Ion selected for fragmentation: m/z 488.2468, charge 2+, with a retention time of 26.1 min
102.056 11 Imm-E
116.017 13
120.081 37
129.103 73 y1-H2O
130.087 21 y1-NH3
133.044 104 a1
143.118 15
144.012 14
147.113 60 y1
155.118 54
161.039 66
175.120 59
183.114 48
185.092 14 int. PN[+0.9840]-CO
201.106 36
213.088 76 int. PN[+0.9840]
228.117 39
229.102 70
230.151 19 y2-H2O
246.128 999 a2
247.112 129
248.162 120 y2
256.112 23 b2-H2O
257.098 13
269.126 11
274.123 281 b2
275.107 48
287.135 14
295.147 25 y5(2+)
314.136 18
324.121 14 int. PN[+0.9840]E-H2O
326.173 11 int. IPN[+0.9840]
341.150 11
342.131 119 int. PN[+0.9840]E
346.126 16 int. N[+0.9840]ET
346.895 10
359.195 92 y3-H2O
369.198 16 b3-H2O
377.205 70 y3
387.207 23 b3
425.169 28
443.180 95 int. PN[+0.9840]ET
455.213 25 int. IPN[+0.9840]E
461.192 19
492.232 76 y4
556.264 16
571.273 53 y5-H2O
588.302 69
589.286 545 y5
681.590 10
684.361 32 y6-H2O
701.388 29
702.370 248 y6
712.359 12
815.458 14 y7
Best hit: C[+57.0215]LIPN[+0.9840]ETK
Certainty: tentative, 50%
Close rivals: C[+57.0215]IIPN[+0.9840]ETK [tentative, 50%]
Mass alone cannot separate the I and L versions.

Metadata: Organism(s): Homo sapiens. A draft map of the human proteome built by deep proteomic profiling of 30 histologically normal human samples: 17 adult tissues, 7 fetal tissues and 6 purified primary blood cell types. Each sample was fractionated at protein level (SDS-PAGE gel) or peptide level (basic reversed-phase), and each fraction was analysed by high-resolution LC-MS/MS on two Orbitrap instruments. Experimental condition: clinical group: histologically normal; time: adult; material: heart; extract: basic reversed-phase peptide fractionation; method: basic reversed-phase fractionation, LTQ Orbitrap Velos; fraction: 12. The protease here was trypsin. How were the ions fragmented? By HCD.